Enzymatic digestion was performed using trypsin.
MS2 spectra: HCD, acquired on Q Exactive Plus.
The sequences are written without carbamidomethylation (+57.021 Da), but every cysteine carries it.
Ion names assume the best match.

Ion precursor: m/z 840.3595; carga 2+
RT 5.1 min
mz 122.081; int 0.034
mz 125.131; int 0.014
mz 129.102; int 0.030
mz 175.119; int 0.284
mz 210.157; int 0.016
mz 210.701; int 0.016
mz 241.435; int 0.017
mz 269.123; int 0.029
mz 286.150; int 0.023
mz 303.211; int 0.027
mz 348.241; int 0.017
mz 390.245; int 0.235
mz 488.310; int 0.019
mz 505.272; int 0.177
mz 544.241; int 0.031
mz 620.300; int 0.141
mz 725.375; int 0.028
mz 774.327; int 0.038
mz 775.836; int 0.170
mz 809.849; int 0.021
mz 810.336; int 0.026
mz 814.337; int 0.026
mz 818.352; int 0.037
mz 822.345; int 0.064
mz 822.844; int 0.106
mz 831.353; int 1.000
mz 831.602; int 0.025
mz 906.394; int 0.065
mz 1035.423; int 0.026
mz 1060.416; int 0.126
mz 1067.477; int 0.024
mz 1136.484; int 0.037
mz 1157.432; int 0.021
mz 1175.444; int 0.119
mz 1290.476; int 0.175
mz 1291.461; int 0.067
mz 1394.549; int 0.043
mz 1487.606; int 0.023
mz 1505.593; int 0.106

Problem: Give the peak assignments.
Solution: y1 (175.119), b2-NH3 (269.123), b2 (286.150), y2 (303.211), y3 (390.245), y4 (505.272), b4 (544.241), y5 (620.300), b6 (774.327), y13++ (775.836), precursor-H2O++ (831.353), y8 (906.394), y9 (1035.423), b9 (1060.416), y10 (1136.484), b10-H2O (1157.432), b10 (1175.444), b11 (1290.476), y12 (1394.549), b13-H2O (1487.606), b13 (1505.593)

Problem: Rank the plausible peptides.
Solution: EREETENGDDDSKR - secure, 99%

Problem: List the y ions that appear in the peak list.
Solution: y1, y2, y3, y4, y5, y8, y9, y10, y12 and y13.

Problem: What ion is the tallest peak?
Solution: m/z 831.353, ion precursor-H2O++, the whole peptide after loss of water.